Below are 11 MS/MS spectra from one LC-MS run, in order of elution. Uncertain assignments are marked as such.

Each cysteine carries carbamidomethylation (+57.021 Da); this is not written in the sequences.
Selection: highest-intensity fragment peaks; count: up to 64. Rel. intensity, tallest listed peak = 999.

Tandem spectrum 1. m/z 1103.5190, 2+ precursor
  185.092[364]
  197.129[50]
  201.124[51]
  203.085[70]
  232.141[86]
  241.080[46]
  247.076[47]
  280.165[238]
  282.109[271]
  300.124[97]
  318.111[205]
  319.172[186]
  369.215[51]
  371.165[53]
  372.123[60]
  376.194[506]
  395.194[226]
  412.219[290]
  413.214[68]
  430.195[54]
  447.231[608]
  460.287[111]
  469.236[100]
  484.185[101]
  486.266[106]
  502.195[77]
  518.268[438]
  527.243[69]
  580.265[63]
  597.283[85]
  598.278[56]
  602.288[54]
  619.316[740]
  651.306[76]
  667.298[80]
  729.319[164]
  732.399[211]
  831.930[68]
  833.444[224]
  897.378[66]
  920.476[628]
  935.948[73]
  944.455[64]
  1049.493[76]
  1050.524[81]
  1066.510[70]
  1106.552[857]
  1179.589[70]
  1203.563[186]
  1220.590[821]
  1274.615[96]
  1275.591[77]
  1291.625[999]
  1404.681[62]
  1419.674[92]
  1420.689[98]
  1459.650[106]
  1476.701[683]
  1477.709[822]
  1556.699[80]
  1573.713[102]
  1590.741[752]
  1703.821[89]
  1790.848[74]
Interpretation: AMDPSLNGQANGESTLTAAGSGR via the M+1 peak (confident, 99%)
Identified fragments:
ion	m/z
y14	1291.625
y12	1106.552
y16 iso1	1477.709
y13	1220.590
y17	1590.741
y7	619.316
y16	1476.701
y10	920.476
y5	447.231
y4	376.194
y6	518.268
internal-PS	185.092
internal-PSLN	412.219
y9	833.444
y8	732.399
b3	318.111
y13-NH3	1203.563
y3	319.172
b7	729.319
y17-NH3	1573.713
b5-H2O	484.185
internal-PSLNG	469.236
y15 iso1	1420.689
y15	1419.674
y18	1703.821
y2	232.141
b5	502.195
y19	1790.848
y20-NH3^2+	935.948
b2	203.085
internal-LNGQ	413.214
b9-NH3	897.378
y20^2+	944.455
y7-NH3	602.288
internal-NGQA	371.165
internal-SL	201.124
internal-MD	247.076

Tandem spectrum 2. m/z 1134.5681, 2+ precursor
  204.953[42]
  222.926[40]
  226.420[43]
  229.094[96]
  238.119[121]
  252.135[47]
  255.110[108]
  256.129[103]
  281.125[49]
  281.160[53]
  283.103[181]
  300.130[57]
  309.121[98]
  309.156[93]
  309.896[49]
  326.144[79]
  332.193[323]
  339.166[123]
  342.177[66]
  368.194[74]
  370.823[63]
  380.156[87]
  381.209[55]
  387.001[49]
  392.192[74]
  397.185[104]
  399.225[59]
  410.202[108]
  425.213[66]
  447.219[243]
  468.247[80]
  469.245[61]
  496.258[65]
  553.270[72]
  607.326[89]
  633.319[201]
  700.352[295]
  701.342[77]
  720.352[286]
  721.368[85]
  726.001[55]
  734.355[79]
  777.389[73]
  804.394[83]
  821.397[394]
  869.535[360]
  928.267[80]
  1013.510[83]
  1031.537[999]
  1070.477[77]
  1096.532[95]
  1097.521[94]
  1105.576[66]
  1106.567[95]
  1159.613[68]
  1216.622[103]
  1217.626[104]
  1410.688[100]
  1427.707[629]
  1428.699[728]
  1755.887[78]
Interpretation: ANGGLTGPTAPNGGAPLTSSVDGQK via the M+1 peak (likely, 80%) / ANGGLTGPTAPN(+0.98)GGAPLTSSVDGQK (unlikely, 10%)
Identified fragments (first sequence):
ion	m/z
y10	1031.537
y15 iso1	1428.699
y15	1427.707
y8	821.397
y3	332.193
y7	720.352
y4	447.219
y6	633.319
b4-NH3	283.103
internal-TGP-H2O	238.119
y13 iso1	1217.626
internal-PNGGA	397.185
internal-TGP	256.129
y13	1216.622
y15-NH3	1410.688
internal-NGG	229.094
internal-PNGG	326.144
b7-H2O	553.270
internal-NGGL	342.177
b6-H2O	496.258
internal-PLTS	399.225
b4	300.130

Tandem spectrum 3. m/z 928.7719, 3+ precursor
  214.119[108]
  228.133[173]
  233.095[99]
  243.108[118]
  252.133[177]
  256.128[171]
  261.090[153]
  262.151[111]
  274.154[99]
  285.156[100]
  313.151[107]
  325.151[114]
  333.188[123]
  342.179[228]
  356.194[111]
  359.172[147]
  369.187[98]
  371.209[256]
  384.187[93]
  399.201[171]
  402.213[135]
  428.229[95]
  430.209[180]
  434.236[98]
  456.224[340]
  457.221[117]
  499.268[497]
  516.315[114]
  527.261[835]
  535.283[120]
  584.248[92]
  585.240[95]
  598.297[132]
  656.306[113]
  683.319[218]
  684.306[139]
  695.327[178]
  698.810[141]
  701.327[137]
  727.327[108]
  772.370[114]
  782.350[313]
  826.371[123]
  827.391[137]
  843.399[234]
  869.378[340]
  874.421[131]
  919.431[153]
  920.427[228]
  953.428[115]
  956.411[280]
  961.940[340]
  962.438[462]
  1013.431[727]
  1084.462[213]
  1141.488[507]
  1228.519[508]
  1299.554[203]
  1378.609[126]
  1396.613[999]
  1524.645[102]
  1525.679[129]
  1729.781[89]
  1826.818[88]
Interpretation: EMVQNVAAPP(+15.99)GFGAPASGAGSSSCTTASR via the M+3 peak (probable, 85%) / EMVQNVAAP(+15.99)PGFGAPASGAGSSSCTTASR via the M+3 peak (unlikely, 5%)
Identified fragments (first sequence):
ion	m/z
y15	1396.613
y10	1013.431
y13	1228.519
y12	1141.488
y8	869.378
y7	782.350
y9	956.411
b8	843.399
internal-VQN	342.179
b6-H2O	683.319
y11	1084.462
y14	1299.554
internal-VQ	228.133
internal-PAS	256.128
b2	261.090
internal-MVQ	359.172
y15^2+	698.810
b6-NH3	684.306
b6	701.327
y15-H2O	1378.609
y3	333.188
b8-NH3	826.371
y5	535.283
internal-QN	243.108
b7	772.370
internal-NVAA	356.194
y2	262.151
internal-NV	214.119
internal-PASG	313.151
internal-NVA	285.156
a2	233.095
y4	434.236
b5-NH3	585.240
internal-PASGA	384.187
b5-H2O	584.248

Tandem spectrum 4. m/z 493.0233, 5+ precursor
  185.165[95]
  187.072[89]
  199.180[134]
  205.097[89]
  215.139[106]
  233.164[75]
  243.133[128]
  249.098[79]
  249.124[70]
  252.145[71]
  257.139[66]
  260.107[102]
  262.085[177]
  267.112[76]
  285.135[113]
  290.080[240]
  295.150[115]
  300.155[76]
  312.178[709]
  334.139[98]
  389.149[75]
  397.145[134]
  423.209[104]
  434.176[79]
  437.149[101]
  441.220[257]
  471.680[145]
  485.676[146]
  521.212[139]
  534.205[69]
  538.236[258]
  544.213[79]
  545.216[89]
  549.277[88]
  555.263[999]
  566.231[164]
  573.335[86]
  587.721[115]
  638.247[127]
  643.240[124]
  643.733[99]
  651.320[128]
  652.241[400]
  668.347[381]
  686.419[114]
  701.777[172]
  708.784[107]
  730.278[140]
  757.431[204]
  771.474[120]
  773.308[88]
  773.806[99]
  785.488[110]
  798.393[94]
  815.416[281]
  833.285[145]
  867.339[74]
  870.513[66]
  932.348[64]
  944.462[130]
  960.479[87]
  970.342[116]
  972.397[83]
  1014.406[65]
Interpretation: VCEFHSGDHFGELEFLNEHR via the M+2 peak (confident, 99%)
Identified fragments:
ion	m/z
y4	555.263
y2	312.178
y5	668.347
y6	815.416
y4-NH3	538.236
y3	441.220
internal-CE	290.080
internal-CE-CO	262.085
b12^2+	701.777
internal-HSGD	397.145
y7	944.462
internal-EL	243.133
y5-NH3	651.320
y2-NH3	295.150
internal-FH	285.135
internal-EL-CO	215.139
y3-H2O	423.209
b2	260.107
internal-CEF	437.149
internal-FGE	334.139
y6-NH3	798.393
internal-GE	187.072
internal-FG	205.097
internal-GEL	300.155
b3	389.149
internal-FH-CO	257.139
b8	932.348

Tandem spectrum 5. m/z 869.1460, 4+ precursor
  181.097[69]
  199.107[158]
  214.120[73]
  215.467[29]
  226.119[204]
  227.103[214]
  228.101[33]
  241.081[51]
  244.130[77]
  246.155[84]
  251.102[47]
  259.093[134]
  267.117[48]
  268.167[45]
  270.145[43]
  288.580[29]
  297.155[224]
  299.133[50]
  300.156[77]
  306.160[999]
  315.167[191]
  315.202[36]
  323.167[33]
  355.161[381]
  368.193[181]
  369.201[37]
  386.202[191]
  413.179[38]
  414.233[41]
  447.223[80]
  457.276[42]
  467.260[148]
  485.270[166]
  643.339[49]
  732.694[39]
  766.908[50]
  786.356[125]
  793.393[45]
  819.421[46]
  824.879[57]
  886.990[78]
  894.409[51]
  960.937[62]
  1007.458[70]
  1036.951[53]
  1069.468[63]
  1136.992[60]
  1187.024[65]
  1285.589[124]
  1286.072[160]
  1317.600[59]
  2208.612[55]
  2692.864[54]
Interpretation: AAATAVPEQPTYNSSAAMWM(+15.99)TTNQDRELDMR via the M+1 peak (unlikely, 30%) / AAATAVPEQPTYNSSAAM(+15.99)WMTTNQDRELDMR via the M+1 peak (unlikely, 30%)
Identified fragments (first sequence):
ion	m/z
y2	306.160
internal-PEQ	355.161
b4-H2O	297.155
internal-PE	227.103
internal-QP	226.119
b4	315.167
b5	386.202
b5-H2O	368.193
b6	485.270
internal-PT	199.107
b6-H2O	467.260
internal-AAT	244.130
b3	214.120
internal-PT-H2O	181.097
y19^2+	1136.992
y6	819.421
internal-AVP	268.167
a6	457.276

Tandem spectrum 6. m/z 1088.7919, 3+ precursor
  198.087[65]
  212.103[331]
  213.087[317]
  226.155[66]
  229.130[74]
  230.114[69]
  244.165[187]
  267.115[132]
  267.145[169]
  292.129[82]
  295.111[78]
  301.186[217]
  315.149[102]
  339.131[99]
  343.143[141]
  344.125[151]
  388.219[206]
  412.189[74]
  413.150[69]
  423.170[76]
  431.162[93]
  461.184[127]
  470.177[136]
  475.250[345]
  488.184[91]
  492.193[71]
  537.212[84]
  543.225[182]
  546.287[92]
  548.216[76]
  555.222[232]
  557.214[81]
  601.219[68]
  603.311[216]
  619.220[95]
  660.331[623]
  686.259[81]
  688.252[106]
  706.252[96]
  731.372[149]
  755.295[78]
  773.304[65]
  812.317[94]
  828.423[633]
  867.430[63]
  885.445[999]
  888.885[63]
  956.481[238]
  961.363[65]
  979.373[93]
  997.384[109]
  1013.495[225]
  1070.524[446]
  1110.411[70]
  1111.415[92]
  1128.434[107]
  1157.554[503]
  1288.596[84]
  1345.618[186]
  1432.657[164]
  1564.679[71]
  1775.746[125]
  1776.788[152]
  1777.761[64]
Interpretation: MYQSMGGGAGGMPGGM(+15.99)PDMSGMSGGAGPAGGASSGPK via the M+3 peak (likely, 70%) / MYQSMGGGAGGMPGGMPDM(+15.99)SGMSGGAGPAGGASSGPK via the M+3 peak (unlikely, 15%)
Identified fragments (first sequence):
ion	m/z
y11	885.445
y10	828.423
y8	660.331
y15	1157.554
y14	1070.524
y5	475.250
internal-PGG	212.103
internal-PD	213.087
y12	956.481
y13	1013.495
y3	301.186
y7	603.311
y4	388.219
y2	244.165
y17	1345.618
y18	1432.657
internal-PDM	344.125
y9	731.372
internal-GGMP	343.143
a2	267.115
y21	1775.746
b11	997.384
b12	1128.434
internal-PDMSGM	619.220
b8	812.317
internal-PDMS	431.162
b11-H2O	979.373
y6	546.287
b12-NH3	1111.415
internal-PDMSG	488.184
y16	1288.596
internal-YQ	292.129
b7	755.295
b2	295.111
b3	423.170
b4-H2O	492.193
b12-H2O	1110.411
y2-H2O	226.155
y11-H2O	867.430

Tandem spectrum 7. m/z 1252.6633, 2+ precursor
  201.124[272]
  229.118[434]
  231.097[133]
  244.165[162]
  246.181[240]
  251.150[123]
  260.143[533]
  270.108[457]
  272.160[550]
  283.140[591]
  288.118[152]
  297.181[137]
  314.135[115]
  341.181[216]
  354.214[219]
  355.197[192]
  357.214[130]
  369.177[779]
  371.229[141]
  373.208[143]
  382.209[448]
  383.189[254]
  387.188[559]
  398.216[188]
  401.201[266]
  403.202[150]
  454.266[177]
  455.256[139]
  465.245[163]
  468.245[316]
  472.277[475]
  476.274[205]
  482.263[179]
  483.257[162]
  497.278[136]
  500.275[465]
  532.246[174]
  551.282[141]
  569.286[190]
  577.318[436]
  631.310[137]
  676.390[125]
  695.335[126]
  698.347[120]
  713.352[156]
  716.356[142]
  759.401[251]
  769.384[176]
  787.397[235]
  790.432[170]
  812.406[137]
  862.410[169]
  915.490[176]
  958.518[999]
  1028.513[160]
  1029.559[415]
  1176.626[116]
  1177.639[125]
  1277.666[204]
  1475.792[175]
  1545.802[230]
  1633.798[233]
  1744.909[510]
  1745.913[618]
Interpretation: VETGIMKPGDVVTFAPANVTTEVK via the M+1 peak (confident, 99%)
Identified fragments:
ion	m/z
y9	958.518
b4-H2O	369.177
y17 iso1	1745.913
internal-PAN	283.140
b4	387.188
internal-TGI	272.160
internal-MK	260.143
y17	1744.909
a5	472.277
b5	500.275
internal-PGD	270.108
internal-PANV	382.209
y5	577.318
b2	229.118
y10	1029.559
internal-PGDVV	468.245
a2	201.124
internal-ETGI	401.201
b7	759.401
y2	246.181
y15-NH3^2+	787.397
b15	1545.802
y4	476.274
y12	1277.666
b5-H2O	482.263
y14	1475.792
y7	790.432
internal-PANVT	483.257
b10	1028.513
internal-ETG	288.118
internal-TGIM	403.202
b6	631.310
internal-ET	231.097
y3-H2O	357.214
y6	676.390
y11 iso1	1177.639
y11	1176.626

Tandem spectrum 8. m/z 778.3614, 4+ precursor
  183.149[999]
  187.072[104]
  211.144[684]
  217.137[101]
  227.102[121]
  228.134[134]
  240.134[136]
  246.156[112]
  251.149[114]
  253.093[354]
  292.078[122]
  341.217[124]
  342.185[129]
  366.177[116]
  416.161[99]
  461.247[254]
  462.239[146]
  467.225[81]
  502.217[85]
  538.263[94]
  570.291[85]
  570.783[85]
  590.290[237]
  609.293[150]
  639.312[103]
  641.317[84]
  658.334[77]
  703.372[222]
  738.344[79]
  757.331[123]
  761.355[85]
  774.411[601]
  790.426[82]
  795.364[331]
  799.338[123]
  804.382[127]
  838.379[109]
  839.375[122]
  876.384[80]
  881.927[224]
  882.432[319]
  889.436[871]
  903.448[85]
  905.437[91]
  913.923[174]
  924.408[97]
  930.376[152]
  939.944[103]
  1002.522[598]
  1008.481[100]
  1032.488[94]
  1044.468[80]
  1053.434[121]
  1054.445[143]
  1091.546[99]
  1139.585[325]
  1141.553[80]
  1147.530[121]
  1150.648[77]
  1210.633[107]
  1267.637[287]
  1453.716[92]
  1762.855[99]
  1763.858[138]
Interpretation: AAPLMCTATLHDPEM(+15.99)WGAHLDALENATR via the M+2 peak (probable, 85%)
Identified fragments:
ion	m/z
y8	889.436
y7	774.411
y9	1002.522
y10	1139.585
y16-CH4SO^2+ iso1	882.432
y12	1267.637
y4	461.247
y5	590.290
y16-CH4SO^2+	881.927
y6	703.372
y16^2+	913.923
y16-CH4SO iso1	1763.858
b3	240.134
internal-PLM	342.185
internal-LHD	366.177
y16-CH4SO	1762.855
y13	1453.716
internal-PLMC	502.217
y10^2+	570.291
internal-TLHD	467.225

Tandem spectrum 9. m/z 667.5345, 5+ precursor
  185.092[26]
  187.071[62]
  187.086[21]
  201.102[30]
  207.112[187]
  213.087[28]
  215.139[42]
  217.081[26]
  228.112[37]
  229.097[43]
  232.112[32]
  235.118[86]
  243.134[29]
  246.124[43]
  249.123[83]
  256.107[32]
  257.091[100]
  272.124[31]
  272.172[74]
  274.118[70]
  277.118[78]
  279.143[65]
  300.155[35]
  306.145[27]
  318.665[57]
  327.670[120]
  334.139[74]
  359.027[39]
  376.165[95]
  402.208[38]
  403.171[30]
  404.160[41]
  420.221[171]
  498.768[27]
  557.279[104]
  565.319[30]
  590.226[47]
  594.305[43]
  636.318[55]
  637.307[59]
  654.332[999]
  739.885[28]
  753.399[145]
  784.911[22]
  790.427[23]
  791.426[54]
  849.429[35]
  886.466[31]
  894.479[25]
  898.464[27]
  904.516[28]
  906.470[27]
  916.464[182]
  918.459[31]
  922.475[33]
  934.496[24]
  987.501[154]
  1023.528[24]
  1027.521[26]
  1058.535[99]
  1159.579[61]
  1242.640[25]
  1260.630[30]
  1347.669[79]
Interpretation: WSFEGLETSELALRDHISTTAAYVPHTSGR via the M+2 peak (probable, 90%)
Identified fragments:
ion	m/z
y6	654.332
y8	916.464
y4	420.221
y9	987.501
y7	753.399
y6^2+	327.670
y5	557.279
y10	1058.535
internal-PH	235.118
internal-FE-CO	249.123
y13	1347.669
internal-FE	277.118
internal-FEG	334.139
b2	274.118
y5^2+	279.143
internal-EG	187.071
y11	1159.579
y6-NH3	637.307
y6-H2O^2+	318.665
y6-H2O	636.318
a2	246.124
internal-LE-CO	215.139
y4-H2O	402.208
internal-EGL	300.155
b2-H2O	256.107
y12	1260.630
internal-LE	243.134
internal-AAY	306.145
internal-SE	217.081

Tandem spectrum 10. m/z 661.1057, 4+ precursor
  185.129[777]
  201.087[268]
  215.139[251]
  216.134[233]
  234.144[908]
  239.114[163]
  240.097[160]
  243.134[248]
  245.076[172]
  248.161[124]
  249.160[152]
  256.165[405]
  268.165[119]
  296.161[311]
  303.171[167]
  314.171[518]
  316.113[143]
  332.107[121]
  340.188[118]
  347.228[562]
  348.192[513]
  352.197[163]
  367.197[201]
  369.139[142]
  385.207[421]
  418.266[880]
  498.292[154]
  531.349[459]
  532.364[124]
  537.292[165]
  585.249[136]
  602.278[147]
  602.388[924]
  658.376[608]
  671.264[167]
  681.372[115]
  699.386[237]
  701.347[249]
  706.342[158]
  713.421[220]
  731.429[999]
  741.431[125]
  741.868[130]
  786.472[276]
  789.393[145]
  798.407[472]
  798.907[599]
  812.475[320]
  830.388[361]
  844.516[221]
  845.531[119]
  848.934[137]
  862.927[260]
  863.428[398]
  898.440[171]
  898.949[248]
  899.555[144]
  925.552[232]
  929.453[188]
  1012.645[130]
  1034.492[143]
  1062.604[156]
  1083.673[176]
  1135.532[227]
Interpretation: IAYLTHILHTTSEDEALEAIALSK via the M+2 peak (confident, 99%)
Identified fragments:
ion	m/z
y7	731.429
y6	602.388
y2	234.144
y4	418.266
b2	185.129
b14^2+ iso1	798.907
y3	347.228
internal-EAL	314.171
b3	348.192
b14^2+	798.407
y5	531.349
internal-ALEA	385.207
internal-AIA	256.165
b15^2+ iso1	863.428
internal-EAL-H2O	296.161
internal-EA	201.087
b15^2+	862.927
internal-LT	215.139
internal-LE	243.134
b16^2+ iso1	898.949
b6	699.386
y2-H2O	216.134
b8	925.552
y8	844.516
y7-H2O	713.421
internal-ED	245.076
b16^2+	898.440
internal-LTH	352.197
internal-TH	239.114
b9	1062.604
y15^2+	789.393
internal-DEA	316.113
internal-SED	332.107
b6-H2O	681.372

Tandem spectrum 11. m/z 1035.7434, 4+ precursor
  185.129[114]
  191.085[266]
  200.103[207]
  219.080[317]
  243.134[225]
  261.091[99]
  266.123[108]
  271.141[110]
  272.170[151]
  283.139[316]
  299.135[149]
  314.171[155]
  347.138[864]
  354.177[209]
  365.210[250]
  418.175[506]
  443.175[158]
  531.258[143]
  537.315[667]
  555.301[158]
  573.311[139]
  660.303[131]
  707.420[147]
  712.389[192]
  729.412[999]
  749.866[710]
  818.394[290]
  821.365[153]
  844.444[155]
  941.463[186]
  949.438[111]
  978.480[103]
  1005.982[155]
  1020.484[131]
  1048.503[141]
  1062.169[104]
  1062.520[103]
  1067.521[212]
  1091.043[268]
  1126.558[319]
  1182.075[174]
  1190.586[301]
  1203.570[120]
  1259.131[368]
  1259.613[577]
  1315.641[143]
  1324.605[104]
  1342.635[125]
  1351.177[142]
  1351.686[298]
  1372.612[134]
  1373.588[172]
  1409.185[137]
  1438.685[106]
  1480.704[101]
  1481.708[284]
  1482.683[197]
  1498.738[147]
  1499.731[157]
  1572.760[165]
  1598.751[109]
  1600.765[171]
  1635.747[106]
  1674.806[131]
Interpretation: M(+15.99)AQALEMFGPTEDALHQAGIEFVHPAEEVEDGNLNRR via the M+2 peak (confident, 98%)
Identified fragments:
ion	m/z
y6	729.412
b3	347.138
y13^2+	749.866
b4	418.175
y22^2+	1259.131
y20^2+	1126.558
b2	219.080
b3-CH4SO	283.139
y21^2+	1190.586
y24^2+ iso1	1351.686
y14^2+	818.394
y13-NH3	1481.708
y19^2+	1091.043
a2	191.085
y6^2+	365.210
internal-LE	243.134
y29^3+	1067.521
b4-CH4SO	354.177
internal-AQ	200.103
y6-NH3	712.389
y16^2+	941.463
y21-NH3^2+	1182.075
y29^2+	1600.765
internal-PTED	443.175
y13 iso1	1499.731
y7	844.444
y17^2+	1005.982
internal-ALE	314.171
y13	1498.738
b5	531.258
y23^2+	1315.641
y24^2+	1351.177
y28^3+	1048.503
b6	660.303
internal-AL	185.129
internal-AQA	271.141
internal-HQ	266.123
y18^2+	1062.520
y13-H2O	1480.704
internal-EM	261.091

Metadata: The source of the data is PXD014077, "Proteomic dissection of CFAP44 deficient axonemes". The material is from Leishmania mexicana MHOM/GT/2001/U1103. Promastigotes extracted with 1% octylglucoside, then 1M NaCl; flagellar skeletons purified by sucrose gradient centrifugation; FASP tryptic digestion; LC-MS/MS on Q Exactive; label-free quantitation (SINQ). Sample details: strain: MHOM/GT/2001/U1103 Cas9 T7; material: flagellar skeletons (axonemes) of promastigotes; genotype: parental (Cas9 T7); extract: detergent- and salt-insoluble flagellar skeleton fraction. Digest: trypsin. Instrument: Q Exactive, HCD.